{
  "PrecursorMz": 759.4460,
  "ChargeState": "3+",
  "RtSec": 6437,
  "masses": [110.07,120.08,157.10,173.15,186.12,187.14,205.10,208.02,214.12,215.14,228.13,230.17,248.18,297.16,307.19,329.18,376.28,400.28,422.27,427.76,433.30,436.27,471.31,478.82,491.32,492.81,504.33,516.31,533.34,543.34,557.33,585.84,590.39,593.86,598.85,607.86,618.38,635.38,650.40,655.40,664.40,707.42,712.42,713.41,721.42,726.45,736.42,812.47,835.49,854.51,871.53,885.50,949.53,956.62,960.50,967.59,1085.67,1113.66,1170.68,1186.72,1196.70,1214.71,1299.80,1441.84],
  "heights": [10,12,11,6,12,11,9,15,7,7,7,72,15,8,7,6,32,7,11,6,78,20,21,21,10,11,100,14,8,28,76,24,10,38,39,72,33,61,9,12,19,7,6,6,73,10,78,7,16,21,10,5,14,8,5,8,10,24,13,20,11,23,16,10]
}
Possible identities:
#1 [TMT6plex]-FRPLQLETINVTMAGK[TMT6plex], probability 99%
Molecular formula: C97[13C]8H176N24[15N]2O27S | Precursor error: +1.5 ppm | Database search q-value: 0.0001 | Taxon: Homo sapiens | Stretches of unproven order: F1-R2, P3-Q5
Ion assignments:
- 120.08: F immonium
- 186.12: int. NV-CO
- 187.14: int. TI-CO
- 214.12: int. NV
- 215.14: int. TI
- 228.13: int. IN
- 230.17: tag ion
- 307.19: b3-NH3^2+
- 329.18: int. TIN
- 376.28: y1
- 427.76: b5-NH3^2+
- 433.30: y2
- 436.27: b5^2+
- 492.81: b6^2+
- 504.33: y3
- 516.31: b2-NH3
- 533.34: b2
- 557.33: b7^2+
- 598.85: b8-H2O^2+
- 607.86: b8^2+
- 635.38: y4
- 655.40: b9-H2O^2+
- 664.40: b9^2+
- 712.42: b10-H2O^2+
- 721.42: b10^2+
- 726.45: b4-NH3
- 736.42: y5
- 812.47: b12-H2O^2+
- 835.49: y6
- 854.51: b5-NH3
- 871.53: b5
- 949.53: y7
- 967.59: b6-NH3
- 1085.67: a7
- 1113.66: b7
- 1186.72: a8
- 1196.70: b8-H2O
- 1214.71: b8
- 1441.84: b10

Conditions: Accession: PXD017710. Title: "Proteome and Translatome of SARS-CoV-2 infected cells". Species of origin: Homo sapiens. Experimental condition: run type: fraction series; material: cells; fraction: 8. The peptides come from proteins digested with trypsin. The instrument was Q Exactive HF, and the fragmentation method was HCD.